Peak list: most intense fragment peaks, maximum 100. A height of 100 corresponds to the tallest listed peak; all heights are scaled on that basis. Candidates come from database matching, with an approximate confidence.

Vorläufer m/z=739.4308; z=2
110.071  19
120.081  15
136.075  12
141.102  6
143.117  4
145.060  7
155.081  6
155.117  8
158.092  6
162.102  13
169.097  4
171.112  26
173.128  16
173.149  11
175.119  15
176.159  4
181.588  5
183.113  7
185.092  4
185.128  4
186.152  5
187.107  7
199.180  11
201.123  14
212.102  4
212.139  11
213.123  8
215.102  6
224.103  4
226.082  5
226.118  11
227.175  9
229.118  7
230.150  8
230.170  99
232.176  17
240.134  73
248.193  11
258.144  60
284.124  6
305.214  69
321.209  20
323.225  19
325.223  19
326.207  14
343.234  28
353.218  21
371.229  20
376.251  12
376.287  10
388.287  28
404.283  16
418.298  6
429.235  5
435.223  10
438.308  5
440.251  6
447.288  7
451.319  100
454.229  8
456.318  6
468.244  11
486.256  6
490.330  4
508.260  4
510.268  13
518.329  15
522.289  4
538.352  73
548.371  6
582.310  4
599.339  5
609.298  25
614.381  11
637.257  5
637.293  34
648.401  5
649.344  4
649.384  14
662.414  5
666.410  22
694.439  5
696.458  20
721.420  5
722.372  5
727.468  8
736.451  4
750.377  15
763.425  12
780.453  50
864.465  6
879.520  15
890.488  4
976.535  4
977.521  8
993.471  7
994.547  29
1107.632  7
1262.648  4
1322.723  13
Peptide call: IGSLIDVNQSK[TMTpro] (almost certain, 99%)
PTMs: a TMTpro tag on K11
Calculated mass: 1476.8472 Da
Matched intensity: 44%
Backbone bonds with an ion: 9 of 10
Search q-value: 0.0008
Order taken from the database: I1-G2
Assigned peaks: 143.117 a2, 171.112 b2, 230.150 a3, 240.134 b3-H2O, 258.144 b3, 305.214 tag ion, 343.234 a4, 353.218 b4-H2O, 371.229 b4, 429.235 int. SLID, 451.319 y1, 538.352 y2, 599.339 b6, 648.401 y3-H2O, 649.384 y3-NH3, 666.410 y3, 763.425 y4-NH3, 780.453 y4, 879.520 y5, 976.535 y6-H2O, 977.521 y6-NH3, 994.547 y6, 1107.632 y7

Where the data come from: The material is from Mus musculus. The sample: material: chondrocytes; extract: total protein (unenriched); fraction: 04. Proteins were proteolysed with trypsin. The instrument was Orbitrap Fusion Lumos.